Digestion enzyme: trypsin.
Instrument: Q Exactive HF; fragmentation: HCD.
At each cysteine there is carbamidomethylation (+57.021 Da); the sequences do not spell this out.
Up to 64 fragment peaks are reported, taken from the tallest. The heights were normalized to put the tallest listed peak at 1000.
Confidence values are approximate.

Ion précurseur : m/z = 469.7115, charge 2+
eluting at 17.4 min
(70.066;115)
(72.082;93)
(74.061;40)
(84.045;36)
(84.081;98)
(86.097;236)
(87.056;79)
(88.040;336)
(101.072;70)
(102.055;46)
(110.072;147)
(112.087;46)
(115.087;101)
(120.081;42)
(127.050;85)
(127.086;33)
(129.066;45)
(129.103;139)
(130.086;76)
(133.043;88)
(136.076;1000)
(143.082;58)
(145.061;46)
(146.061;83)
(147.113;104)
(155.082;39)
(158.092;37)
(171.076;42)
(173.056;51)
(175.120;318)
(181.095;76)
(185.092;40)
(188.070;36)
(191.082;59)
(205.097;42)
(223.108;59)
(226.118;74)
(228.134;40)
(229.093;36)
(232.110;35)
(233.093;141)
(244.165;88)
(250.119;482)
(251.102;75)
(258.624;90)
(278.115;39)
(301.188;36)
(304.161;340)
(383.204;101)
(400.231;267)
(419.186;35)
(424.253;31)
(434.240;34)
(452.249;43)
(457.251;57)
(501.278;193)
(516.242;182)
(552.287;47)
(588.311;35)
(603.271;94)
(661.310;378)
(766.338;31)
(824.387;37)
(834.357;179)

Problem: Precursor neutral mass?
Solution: 937.408 Da, the result of (m/z minus 1.00728) times 2.

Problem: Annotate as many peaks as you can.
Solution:
mz,ion
70.066,immonium P
74.061,immonium T
84.045,immonium Q-NH3
87.056,a(1)
101.072,immonium Q
112.087,immonium R-NH3
133.043,immonium C(cam)
136.076,immonium Y
158.092,y(1)-NH3
175.120,y(1)
226.118,internal-PQ
250.119,a(2)
278.115,b(2)
383.204,y(3)-NH3
400.231,y(3)
501.278,y(4)
661.310,y(5)

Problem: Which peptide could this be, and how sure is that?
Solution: NYCTPQR
Confidence: 99%
Other candidates: none in contention

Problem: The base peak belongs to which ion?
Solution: The annotation at m/z 136.076 is immonium Y, which stands for the immonium ion of tyrosine.